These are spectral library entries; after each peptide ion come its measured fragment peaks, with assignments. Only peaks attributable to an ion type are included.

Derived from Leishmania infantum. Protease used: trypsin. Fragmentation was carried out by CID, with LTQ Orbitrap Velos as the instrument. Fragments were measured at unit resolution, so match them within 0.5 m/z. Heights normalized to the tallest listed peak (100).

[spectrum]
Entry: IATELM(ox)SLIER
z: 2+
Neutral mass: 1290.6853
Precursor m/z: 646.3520
m/z,intensidade,atribuição
637.57,100,parent-H2O++
554.44,38,y9++
764.45,15,y6
417.42,12,y3
877.56,12,y7
617.38,11,y5
1107.62,8,y9
590.01,7,y10++
1006.69,7,y8
304.29,7,y2
875.50,6,b8
1108.60,6,y9 isotope
878.56,6,y7 isotope
Reliability: very high, 99%

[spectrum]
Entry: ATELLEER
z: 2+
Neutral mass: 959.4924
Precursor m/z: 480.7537
m/z,intensidade,atribuição
471.47,100,parent-H2O++
546.27,21,y4
433.27,18,y3
659.44,14,y5
788.49,13,y6
415.30,10,b4
528.25,10,b5 or y4-H2O
445.40,9,y7++
284.17,6,b3-H2O
547.25,5,y4 isotope
304.29,5,y2
302.26,4,b3
510.35,4,b5-H2O
Reliability: very high, 99%